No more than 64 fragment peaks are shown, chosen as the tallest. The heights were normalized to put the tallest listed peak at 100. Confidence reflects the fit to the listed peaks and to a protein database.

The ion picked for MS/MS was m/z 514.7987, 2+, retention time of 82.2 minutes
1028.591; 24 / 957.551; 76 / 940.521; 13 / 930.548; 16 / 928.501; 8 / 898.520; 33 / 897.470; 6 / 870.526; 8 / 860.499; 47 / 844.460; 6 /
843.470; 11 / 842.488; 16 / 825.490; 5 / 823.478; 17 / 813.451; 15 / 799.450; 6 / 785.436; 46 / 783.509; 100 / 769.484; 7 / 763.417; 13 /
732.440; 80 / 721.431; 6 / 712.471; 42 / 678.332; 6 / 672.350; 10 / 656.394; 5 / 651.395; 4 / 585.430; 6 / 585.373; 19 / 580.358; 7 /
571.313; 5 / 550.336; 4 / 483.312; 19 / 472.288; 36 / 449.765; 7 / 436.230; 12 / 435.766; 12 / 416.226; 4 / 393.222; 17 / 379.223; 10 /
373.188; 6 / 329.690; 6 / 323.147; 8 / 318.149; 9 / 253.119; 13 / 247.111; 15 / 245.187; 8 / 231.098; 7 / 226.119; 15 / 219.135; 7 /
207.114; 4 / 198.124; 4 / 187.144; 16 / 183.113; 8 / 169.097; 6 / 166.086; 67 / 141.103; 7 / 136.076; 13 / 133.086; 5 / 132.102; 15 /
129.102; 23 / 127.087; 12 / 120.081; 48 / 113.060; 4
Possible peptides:
  APQFLPRSL | confident
Chemical formula: C48H77N13O12
Monoisotopic mass: 1027.5815 Da
Mass error: +1.3 ppm
Cleavages seen: 7 of 8
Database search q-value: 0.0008
Protein match: Podocan-like protein 1 (PODNL1, Q6PEZ8)
Species: Homo sapiens
Observed mass: 1027.583 Da
Order taken from the database: P6-R7
Fragment annotation: [(120.081, "immonium F"), (132.102, "y1"), (141.103, "a2"), (169.097, "b2"), (219.135, "y2"), (373.188, "PQF internal"), (472.288, "y4"), (585.373, "y5"), (732.440, "y6"), (842.488, "y7-H2O"), (843.470, "y7-NH3"), (860.499, "y7"), (940.521, "y8-NH3"), (957.551, "y8"), (1028.591, "p")]
Likely co-fragmented peptide: VM[Oxidation]APRTLLL/2 at m/z 515.31, with y2 245.187, b2 247.111, b3 318.149, b6 672.350, y6 712.471, y7 783.509, b7 785.436, b8 898.520, y8 930.548

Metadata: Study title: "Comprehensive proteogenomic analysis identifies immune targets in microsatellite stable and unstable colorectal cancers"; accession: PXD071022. Organism of origin: Homo sapiens. Experimental condition: material: primary tumor tissue (colon); clinical group: colorectal adenocarcinoma; extract: HLA class I peptides (W6/32 immunoprecipitation). No protease was added before measurement. Spectrometer: Orbitrap Ascend.